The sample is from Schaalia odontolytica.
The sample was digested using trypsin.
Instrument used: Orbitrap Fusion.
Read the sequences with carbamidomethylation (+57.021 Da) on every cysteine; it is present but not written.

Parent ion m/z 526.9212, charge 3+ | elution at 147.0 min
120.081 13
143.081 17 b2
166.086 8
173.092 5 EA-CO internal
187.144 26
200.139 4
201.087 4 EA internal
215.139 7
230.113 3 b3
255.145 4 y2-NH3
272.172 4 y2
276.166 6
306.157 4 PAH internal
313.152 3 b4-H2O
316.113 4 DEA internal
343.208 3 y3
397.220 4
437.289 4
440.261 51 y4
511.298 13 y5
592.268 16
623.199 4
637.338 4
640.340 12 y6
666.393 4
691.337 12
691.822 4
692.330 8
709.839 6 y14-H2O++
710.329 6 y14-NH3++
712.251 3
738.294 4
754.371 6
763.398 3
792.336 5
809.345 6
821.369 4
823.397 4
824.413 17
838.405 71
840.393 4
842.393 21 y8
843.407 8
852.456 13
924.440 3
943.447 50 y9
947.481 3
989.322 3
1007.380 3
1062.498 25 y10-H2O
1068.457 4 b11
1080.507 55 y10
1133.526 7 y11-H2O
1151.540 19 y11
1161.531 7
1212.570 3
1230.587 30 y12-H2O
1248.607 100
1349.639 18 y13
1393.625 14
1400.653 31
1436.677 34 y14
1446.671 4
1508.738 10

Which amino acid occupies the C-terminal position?
Arginine (R)

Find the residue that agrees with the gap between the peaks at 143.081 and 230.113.
The two peaks differ by 87.032; this matches serine (S), residue mass 87.032.

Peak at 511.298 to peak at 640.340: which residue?
The step is 129.042; glutamate (E) has residue mass 129.043 and matches it.

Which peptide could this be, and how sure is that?
AASTPAHTSDEAPAPR
Certainty: 99%
Competing matches: none close

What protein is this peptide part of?
ATP-binding cassette domain-containing protein (FOC40_02180, A0A857A7Y9), residues 32 to 47; it is shared, with other genes numbering 1.